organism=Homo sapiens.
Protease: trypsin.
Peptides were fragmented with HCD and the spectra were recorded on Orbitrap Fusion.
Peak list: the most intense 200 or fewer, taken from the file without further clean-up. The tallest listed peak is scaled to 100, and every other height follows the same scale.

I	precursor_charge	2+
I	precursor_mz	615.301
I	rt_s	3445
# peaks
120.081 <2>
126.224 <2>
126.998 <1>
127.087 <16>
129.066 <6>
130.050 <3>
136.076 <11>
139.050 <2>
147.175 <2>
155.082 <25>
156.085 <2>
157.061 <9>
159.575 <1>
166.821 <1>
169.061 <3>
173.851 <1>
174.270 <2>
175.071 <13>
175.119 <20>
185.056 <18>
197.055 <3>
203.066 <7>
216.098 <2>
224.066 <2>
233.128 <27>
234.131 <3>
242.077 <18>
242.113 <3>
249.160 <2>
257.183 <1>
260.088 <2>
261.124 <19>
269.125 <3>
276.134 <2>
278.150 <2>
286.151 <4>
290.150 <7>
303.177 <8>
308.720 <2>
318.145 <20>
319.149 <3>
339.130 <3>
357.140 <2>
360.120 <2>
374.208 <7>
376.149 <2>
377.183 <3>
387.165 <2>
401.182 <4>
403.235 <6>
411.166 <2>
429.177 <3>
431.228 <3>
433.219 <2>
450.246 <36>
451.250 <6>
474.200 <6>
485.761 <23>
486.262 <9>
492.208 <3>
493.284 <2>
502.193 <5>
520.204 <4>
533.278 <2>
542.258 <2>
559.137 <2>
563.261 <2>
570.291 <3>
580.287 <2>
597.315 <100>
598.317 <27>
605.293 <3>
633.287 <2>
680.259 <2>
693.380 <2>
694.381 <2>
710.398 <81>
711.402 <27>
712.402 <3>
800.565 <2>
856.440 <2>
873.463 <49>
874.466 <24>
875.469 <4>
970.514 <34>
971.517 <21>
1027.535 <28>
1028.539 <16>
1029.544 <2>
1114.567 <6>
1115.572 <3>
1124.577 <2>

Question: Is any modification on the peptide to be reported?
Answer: Yes. Reportable: deamidation on N1.

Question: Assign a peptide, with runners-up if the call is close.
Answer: N[Deamidated]SGPYLFFQR
Estimated probability: 0.99

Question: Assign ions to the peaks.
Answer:
m/z 120.081: Imm-F
m/z 127.087: internal GP-CO
m/z 136.076: Imm-Y
m/z 155.082: internal GP
m/z 156.085: internal GP M+1
m/z 175.071: a2
m/z 175.119: y1
m/z 185.056: b2-H2O
m/z 203.066: b2
m/z 233.128: internal PY-CO
m/z 234.131: internal PY-CO M+1
m/z 242.077: b3-H2O
m/z 242.113: internal SGP
m/z 260.088: b3
m/z 261.124: internal PY
m/z 276.134: internal FQ
m/z 286.151: y2-NH3
m/z 303.177: y2
m/z 318.145: internal GPY
m/z 319.149: internal GPY M+1
m/z 339.130: b4-H2O
m/z 357.140: b4
m/z 374.208: internal PYL
m/z 431.228: internal GPYL
m/z 433.219: y3-NH3
m/z 450.246: y3
m/z 451.250: y3 M+1
m/z 485.761: y7^2
m/z 486.262: y7^2 M+1
m/z 492.208: a5
m/z 502.193: b5-H2O
m/z 520.204: b5
m/z 580.287: y4-NH3
m/z 597.315: y4
m/z 598.317: y4 M+1
m/z 605.293: a6
m/z 633.287: b6
m/z 710.398: y5
m/z 711.402: y5 M+1
m/z 712.402: y5 M+2
m/z 856.440: y6-NH3
m/z 873.463: y6
m/z 874.466: y6 M+1
m/z 875.469: y6 M+2
m/z 970.514: y7
m/z 971.517: y7 M+1
m/z 1027.535: y8
m/z 1028.539: y8 M+1
m/z 1029.544: y8 M+2
m/z 1114.567: y9
m/z 1115.572: y9 M+1

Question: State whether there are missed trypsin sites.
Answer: It has none.